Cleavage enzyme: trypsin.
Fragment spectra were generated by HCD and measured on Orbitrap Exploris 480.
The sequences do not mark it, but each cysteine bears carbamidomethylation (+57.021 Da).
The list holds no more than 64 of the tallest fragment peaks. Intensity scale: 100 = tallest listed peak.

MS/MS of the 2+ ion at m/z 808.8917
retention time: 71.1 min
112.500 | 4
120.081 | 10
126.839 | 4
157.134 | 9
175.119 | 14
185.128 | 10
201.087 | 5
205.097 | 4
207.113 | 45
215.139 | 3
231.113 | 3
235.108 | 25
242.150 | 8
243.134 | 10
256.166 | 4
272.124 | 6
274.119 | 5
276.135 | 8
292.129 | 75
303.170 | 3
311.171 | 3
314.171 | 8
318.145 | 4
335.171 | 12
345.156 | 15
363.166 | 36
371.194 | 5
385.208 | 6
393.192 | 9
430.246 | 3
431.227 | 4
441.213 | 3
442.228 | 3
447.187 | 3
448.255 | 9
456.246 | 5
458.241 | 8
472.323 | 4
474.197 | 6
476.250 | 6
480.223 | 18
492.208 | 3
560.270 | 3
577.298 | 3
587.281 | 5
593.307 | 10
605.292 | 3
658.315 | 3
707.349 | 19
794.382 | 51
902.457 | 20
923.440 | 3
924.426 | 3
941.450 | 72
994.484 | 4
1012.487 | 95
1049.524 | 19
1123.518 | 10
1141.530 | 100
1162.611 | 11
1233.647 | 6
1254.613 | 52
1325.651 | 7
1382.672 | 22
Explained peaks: y10 1141.530; y9 1012.487; b3 292.129; y8 941.450; y11 1254.613; y7 794.382; a2 207.113; b4 363.166; b2 235.108; y13 1382.672; y6 707.349; y4 480.223; b4-H2O 345.156; y1 175.119; a4 335.171; internal LE 243.134; y10-H2O 1123.518; y5 593.307; F immonium 120.081; a5 448.255; y3 393.192; internal GAL 242.150; internal FGA 276.135; internal ALE 314.171; b5-H2O 458.241; y12 1325.651; b5 476.250; internal EA 201.087; b3-H2O 274.119; b6-H2O 587.281; internal GALE 371.194; internal FG 205.097; y9-H2O 994.484; b7-H2O 658.315; y8-H2O 923.440; y8-NH3 924.426; a6 577.298; internal LE-CO 215.139; b6 605.292
Candidates:
* SFGALEAFSNLSSMR: very high, 99%
Modified residues: none | Precursor error: +1.5 ppm | Bonds covered: 12 of 14
Likely also present: ALAEALFGEEDALIR, 2+, precursor 809.43. Ions: b2 185.128; b3 256.166; b4 385.208; b5 456.246; y4 472.323; b9 902.457; y9 1049.524; y10 1162.611; y11 1233.647